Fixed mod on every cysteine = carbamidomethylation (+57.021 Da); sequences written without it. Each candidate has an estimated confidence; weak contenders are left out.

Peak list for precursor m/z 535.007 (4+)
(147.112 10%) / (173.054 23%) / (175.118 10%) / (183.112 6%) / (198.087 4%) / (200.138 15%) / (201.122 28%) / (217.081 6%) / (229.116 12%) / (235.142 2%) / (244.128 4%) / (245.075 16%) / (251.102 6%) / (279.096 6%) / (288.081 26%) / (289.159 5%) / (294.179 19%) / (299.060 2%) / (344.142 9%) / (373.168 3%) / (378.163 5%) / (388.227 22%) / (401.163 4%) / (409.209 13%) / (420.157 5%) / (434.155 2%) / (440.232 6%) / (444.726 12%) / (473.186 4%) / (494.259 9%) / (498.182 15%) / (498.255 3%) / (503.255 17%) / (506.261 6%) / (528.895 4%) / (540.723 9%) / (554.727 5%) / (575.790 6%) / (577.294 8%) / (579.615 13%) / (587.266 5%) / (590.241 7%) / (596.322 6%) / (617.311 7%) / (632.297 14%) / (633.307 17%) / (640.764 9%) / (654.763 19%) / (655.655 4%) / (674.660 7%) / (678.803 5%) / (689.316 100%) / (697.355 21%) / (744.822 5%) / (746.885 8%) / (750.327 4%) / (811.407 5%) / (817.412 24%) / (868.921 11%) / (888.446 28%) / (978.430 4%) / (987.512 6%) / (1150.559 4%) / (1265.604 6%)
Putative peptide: N[Deamidated]GDLDEVKDYVAKGEDVNR (very high, 98%)
Modifications: deamidation on N1
Elemental formula: C89H141N25O36
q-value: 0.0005
Measured neutral mass: 2135.999 Da
Stretches of unproven order: none
Marked peaks: 689.316 y6 | 201.122 int. DL-CO | 888.446 y8 | 288.081 b3 | 817.412 y7 | 173.054 b2 | 388.227 y3 | 697.355 y12^2 | 503.255 y4 | 633.307 y11^2 | 245.075 int. DE | 498.182 b5-H2O | 200.138 int. AK | 632.297 y5 | 409.209 y7^2 | 579.615 y15^3 | 444.726 y8^2 | 229.116 int. DL | 868.921 y15^2 | 175.118 y1 | 344.142 int. DLD | 494.259 y9^2 | 746.885 y13^2 | 617.311 y16^3 | 674.660 y18^3 | 987.512 y9 | 279.096 int. DY | 506.261 int. VKDY | 217.081 int. DE-CO | 575.790 y10^2 | 251.102 int. DY-CO | 1265.604 y11 | 378.163 int. DYV | 289.159 y2 | 811.407 y14^2 | 401.163 b4 | 655.655 y17^3 | 473.186 int. DLDE | 244.128 int. KD | 373.168 a4 | 498.255 y13^3

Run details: Organisms in this study: Macaca mulatta and Rattus norvegicus. The study develops an antibody-free, single-shot LC-MS/MS method to profile phosphorylation across the whole heat-stable tau protein, first in young versus aged rat frontal cortex and then in rhesus macaque prefrontal cortex. Macaques of different ages, young (<18 years) and aged (>18 years), including an aged animal with known low tau phosphorylation, were analysed. Each sample was run as total lysate and after TiO2 phosphopeptide enrichment, using either DTT or TCEP reduction. The digest was prepared with trypsin. Data acquired on Q Exactive.